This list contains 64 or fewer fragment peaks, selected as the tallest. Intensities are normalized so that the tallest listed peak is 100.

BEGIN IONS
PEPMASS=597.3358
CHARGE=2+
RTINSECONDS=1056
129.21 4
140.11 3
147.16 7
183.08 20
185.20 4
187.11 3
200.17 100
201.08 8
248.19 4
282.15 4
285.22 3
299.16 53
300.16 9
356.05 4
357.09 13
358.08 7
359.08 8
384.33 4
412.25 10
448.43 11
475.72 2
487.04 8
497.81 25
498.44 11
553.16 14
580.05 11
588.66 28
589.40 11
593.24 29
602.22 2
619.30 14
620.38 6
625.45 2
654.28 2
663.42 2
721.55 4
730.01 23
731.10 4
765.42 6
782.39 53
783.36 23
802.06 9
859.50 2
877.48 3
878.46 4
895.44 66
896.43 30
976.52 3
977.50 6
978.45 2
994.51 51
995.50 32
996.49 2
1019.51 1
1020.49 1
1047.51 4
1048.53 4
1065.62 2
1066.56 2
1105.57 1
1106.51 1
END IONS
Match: AQVIYTRNTK
Probability: 99%
Mods: none | Molecular formula: C52H88N16O16 | Theoretical neutral mass: 1192.6564 Da | Bonds covered: 6 of 9 | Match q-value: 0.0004 | Protein match: Small ribosomal subunit protein eS25 (Rps25, P62852)
Peak identities:
y1 147.16
y2 248.19
y5 619.30
y6 782.39
y7 895.44
y7 2+ 448.43
y8 994.51
y8 2+ 497.81
b2 200.17
b3 299.16
b4 412.25
b9 1047.51
y5-NH3 602.22
y6-NH3 765.42
y7-H2O 877.48
y7-NH3 878.46
y8-H2O 976.52
y8-NH3 977.50
y9-NH3 1105.57
b2-NH3 183.08
b3-NH3 282.15
a4 384.33
y5 iso1 620.38
y6 iso1 783.36
y7 iso1 896.43
y8-NH3 iso1 978.45
y8 iso1 995.50
b9 iso1 1048.53

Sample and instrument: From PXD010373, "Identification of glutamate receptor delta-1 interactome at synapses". Taxonomy: Mus musculus. The sample: strain: Swiss; material: brain synaptic membrane fraction; time: postnatal day 15; extract: immunoprecipitation, on-bead tryptic digest. The digest was prepared with trypsin. The spectra come from Orbitrap Fusion Lumos, and fragmentation was by HCD. Expect fragment mass errors of up to 0.5 m/z.